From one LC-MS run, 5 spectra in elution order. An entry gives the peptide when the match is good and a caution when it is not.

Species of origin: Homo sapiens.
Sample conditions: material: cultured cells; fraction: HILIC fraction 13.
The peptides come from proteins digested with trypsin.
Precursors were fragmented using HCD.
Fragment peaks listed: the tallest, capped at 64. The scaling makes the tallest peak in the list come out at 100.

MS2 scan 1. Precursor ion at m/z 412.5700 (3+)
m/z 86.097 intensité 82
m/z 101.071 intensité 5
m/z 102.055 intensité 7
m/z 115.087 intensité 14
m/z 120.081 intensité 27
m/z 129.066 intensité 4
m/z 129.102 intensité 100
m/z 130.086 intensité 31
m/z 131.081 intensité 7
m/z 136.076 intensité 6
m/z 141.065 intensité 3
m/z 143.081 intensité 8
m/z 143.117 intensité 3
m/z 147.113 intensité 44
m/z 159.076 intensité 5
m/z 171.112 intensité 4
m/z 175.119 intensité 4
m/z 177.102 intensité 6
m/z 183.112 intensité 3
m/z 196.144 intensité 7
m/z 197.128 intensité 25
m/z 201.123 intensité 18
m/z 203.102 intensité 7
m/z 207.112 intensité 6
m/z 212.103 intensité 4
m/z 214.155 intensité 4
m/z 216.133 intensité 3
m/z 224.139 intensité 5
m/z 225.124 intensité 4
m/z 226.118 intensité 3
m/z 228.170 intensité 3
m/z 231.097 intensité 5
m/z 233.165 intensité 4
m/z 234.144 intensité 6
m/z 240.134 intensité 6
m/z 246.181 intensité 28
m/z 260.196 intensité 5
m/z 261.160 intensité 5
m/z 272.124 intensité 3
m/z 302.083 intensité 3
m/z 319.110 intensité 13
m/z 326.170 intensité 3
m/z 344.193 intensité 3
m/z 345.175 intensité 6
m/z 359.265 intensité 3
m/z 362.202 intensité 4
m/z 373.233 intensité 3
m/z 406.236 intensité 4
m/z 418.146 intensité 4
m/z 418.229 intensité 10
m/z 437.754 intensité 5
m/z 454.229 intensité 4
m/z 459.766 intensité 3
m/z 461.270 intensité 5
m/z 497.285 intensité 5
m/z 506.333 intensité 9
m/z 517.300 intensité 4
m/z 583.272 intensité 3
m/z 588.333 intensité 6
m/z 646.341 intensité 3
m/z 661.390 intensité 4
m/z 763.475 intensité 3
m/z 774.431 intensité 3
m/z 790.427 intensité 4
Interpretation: QLTEEKFIVK as its M+1 isotope
Assignment confidence: very likely
Close rivals: none
Fragment assignments: immonium L/I at 86.097; a1 at 101.071; immonium E at 102.055; immonium F at 120.081; y1-H2O at 129.102; y1-NH3 at 130.086; y1 at 147.113; internal TE-CO at 203.102; a2 at 214.155; b2-H2O at 224.139; b2-NH3 at 225.124; y2-H2O at 228.170; internal TE at 231.097; internal FI-CO at 233.165; y2 at 246.181; internal FI at 261.160; b3-NH3 at 326.170; y3 at 359.265; y6-H2O++ at 373.233; precursor-H2O+++ at 406.236; y7-H2O++ at 437.754; b4-H2O at 454.229; y8++ at 497.285; y4 at 506.333; b5-H2O at 583.272; y6 at 763.475

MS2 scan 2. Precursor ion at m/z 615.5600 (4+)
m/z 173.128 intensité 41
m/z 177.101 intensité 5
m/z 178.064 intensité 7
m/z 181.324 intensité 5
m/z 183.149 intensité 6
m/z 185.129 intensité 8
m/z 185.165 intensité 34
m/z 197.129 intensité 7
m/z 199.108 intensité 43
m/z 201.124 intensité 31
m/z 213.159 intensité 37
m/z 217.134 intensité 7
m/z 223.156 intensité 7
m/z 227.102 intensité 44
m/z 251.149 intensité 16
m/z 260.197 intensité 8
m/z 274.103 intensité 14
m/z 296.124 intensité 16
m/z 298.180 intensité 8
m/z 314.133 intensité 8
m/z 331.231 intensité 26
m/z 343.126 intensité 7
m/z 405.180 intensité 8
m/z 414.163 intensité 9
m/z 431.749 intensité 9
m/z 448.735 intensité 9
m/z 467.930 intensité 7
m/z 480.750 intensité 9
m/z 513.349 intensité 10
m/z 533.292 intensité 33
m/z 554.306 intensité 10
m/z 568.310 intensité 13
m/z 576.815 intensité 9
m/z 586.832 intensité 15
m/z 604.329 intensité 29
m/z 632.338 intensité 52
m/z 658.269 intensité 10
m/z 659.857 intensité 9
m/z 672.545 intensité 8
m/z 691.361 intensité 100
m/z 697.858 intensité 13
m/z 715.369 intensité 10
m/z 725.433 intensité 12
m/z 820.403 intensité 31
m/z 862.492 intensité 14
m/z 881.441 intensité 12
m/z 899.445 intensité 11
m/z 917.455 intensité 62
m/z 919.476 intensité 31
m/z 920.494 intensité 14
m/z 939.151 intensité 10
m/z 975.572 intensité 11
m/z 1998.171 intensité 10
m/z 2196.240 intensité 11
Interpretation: LVVHLYHLC(cam)QMFPESASDAIK as its M+1 isotope
Assignment confidence: very likely
Close rivals: none
Fragment assignments: internal AI at 185.129; a2 at 185.165; internal PE-CO at 199.108; b2 at 213.159; internal HL-CO at 223.156; internal PE at 227.102; internal HL at 251.149; y2 at 260.197; internal ASD at 274.103; internal PES-H2O at 296.124; internal PES at 314.133; y3 at 331.231; b7++ at 431.749; y5 at 533.292; b9++ at 568.310; y6 at 604.329; b10++ at 632.338; y7 at 691.361; b11++ at 697.858; b6 at 725.433; y8 at 820.403; b7 at 862.492; y9-H2O at 899.445; y9 at 917.455; b8 at 975.572

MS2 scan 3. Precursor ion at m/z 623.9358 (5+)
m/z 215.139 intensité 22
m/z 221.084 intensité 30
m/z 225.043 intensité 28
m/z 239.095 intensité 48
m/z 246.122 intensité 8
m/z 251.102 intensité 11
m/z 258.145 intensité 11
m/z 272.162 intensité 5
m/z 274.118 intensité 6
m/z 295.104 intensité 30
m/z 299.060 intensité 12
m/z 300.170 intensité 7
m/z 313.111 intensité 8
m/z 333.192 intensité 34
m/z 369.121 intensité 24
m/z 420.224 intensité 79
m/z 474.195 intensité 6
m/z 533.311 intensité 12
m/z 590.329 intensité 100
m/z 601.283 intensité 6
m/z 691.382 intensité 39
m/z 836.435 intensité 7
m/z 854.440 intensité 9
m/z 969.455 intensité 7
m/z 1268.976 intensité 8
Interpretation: IWTDRPERPC(cam)KPLLTLGLDYTGISWK
Assignment confidence: very likely
Close rivals: none
Fragment assignments: internal LT at 215.139; internal SW-CO at 246.122; internal GIS at 258.145; internal TLG at 272.162; internal SW at 274.118; b2 at 300.170; y2 at 333.192; y3 at 420.224; y4 at 533.311; y5 at 590.329; y6 at 691.382; y7-H2O at 836.435; y7 at 854.440

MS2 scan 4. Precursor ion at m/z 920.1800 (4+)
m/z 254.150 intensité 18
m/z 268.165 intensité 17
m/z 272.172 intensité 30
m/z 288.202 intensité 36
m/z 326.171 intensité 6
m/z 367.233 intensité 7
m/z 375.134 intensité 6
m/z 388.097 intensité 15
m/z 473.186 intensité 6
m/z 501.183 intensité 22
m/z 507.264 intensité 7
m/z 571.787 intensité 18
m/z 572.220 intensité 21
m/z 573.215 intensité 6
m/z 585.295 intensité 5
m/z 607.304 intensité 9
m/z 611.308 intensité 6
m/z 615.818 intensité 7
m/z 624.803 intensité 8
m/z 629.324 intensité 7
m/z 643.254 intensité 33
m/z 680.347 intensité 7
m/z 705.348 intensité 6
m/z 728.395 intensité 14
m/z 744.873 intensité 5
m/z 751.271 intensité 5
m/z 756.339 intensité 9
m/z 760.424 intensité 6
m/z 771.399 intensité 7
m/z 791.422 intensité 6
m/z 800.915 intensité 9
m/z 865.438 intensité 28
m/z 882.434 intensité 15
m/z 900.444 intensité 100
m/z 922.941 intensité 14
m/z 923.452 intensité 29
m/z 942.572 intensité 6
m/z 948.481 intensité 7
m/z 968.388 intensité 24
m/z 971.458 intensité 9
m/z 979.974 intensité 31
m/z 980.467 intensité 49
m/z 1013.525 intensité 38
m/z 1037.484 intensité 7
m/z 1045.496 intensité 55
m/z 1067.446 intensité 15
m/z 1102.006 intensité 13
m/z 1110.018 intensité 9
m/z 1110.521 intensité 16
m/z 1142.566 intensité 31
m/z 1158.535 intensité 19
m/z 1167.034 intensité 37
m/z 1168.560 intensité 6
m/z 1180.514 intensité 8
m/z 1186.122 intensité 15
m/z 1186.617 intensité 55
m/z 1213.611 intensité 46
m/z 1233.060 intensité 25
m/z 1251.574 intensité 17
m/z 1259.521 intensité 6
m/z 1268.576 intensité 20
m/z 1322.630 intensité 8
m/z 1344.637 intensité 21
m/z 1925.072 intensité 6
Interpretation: ELRETVGDLEAMN(deam)EMNDELQENARETELELR
Assignment confidence: likely
Close rivals: ELRETVGDLEAMNEMNDELQENARETELELR as its M+1 isotope - long shot
Either deamidation, or the instrument picked a heavier isotope.
Fragment assignments (top candidate): y2 at 288.202; internal EMN at 375.134; b9++ at 507.264; b10++ at 571.787; b11++ at 607.304; b5-H2O at 611.308; y10++ at 615.818; b5 at 629.324; y11++ at 680.347; b6 at 728.395; y6 at 760.424; y13++ at 800.915; y14++ at 865.438; b8-H2O at 882.434; b8 at 900.444; y15++ at 922.941; y16-NH3++ at 971.458; y16++ at 979.974; y16++ 13C at 980.467; b9 at 1013.525; y17++ at 1045.496; y18++ at 1110.018; y18++ 13C at 1110.521; b10 at 1142.566; y19-H2O++ at 1158.535; b11 at 1213.611; y20++ at 1233.060; y21++ at 1268.576; b12 at 1344.637

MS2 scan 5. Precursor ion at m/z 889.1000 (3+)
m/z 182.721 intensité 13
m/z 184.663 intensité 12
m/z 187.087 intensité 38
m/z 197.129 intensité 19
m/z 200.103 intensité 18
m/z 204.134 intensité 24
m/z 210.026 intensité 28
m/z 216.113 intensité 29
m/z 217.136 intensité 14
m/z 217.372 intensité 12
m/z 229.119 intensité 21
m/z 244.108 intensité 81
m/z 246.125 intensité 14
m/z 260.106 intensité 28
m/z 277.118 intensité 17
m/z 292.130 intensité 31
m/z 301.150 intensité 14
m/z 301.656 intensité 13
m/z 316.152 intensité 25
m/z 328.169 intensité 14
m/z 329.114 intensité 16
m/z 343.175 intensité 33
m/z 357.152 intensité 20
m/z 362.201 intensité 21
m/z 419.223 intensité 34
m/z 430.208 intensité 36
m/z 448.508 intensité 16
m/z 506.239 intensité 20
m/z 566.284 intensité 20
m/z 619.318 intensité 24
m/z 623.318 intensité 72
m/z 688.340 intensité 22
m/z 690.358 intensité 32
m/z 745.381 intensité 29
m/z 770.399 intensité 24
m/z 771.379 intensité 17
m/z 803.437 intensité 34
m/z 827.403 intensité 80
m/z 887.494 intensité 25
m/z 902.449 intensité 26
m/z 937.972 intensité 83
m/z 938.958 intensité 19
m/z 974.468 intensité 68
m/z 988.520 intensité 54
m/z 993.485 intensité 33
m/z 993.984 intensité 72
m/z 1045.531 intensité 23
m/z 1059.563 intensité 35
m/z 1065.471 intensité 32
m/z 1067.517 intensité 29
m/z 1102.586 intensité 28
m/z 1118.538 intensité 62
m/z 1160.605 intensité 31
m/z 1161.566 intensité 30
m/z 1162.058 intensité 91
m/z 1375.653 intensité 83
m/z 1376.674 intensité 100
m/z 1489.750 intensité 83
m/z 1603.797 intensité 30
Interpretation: VGWSTMQASLDLGTDKFGFGFGGTGK as its M+1 isotope
Assignment confidence: very likely
Close rivals: none
Fragment assignments: y2 at 204.134; internal SLD at 316.152; b3 at 343.175; y4 at 362.201; y5 at 419.223; b4 at 430.208; y6 at 566.284; y7 at 623.318; y14++ at 688.340; y9 at 827.403; y18++ at 902.449; y19++ at 937.972; b18-H2O++ at 938.958; y10 at 974.468; y20-NH3++ at 993.485; y20-NH3++ 13C at 993.984; y21++ at 1067.517; y11 at 1102.586; y23++ at 1161.566; y23++ 13C at 1162.058; y14 at 1375.653; y16 at 1603.797